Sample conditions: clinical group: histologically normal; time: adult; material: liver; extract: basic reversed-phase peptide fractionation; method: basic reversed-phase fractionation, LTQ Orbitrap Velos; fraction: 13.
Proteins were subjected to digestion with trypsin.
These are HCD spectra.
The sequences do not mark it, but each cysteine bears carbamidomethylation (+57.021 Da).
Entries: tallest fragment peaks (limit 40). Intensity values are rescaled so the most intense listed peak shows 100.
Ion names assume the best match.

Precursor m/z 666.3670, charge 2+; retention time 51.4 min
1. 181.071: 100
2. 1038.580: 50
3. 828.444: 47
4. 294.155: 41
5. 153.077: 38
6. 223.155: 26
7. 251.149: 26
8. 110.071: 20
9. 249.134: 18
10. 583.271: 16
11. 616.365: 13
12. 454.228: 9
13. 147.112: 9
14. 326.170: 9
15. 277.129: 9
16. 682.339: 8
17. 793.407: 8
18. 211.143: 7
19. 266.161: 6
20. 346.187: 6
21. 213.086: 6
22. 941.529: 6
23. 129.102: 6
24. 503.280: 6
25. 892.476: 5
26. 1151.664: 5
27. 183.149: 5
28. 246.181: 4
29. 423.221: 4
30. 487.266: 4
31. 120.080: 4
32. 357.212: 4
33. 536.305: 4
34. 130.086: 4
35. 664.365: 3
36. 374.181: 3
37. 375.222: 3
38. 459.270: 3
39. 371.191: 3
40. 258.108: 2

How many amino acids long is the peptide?
11 residues.

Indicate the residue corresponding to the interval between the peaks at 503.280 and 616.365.
Between the peaks lies a gap of 113.085, matching leucine or isoleucine (L/I), for which the residue mass is 113.084.

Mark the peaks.
- y1, 147.112
- y2, 246.181
- y3, 375.222
- y4, 503.280
- y5, 616.365
- y7, 828.444
- y8, 941.529
- y9, 1038.580
- y10, 1151.664
- b1, 181.071
- b2, 294.155
- y1-H2O, 129.102
- y1-NH3, 130.086
- y3-H2O, 357.212
- a1, 153.077
- a2, 266.161
- int LP-CO, 183.149
- int LP, 211.143
- int PD, 213.086
- int QE, 258.108
- int LPD, 326.170
- int LQE, 371.191
- int PLPD, 423.221
- int PDLQ, 454.228
- int PLPDL, 536.305
- int PDLQE, 583.271
- int PLPDLQ, 664.365
- int PDLQEV, 682.339
- imm(H), 110.071

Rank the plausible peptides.
(carb)-HLPLPDLQEVK
Reliability: 99%

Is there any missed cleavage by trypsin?
No, none.

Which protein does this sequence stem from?
Beta-ureidopropionase (UPB1, Q9UBR1), residues 16 to 26.

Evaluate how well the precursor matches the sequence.
Theoretical m/z = 666.3695, thus error = -3.8 ppm.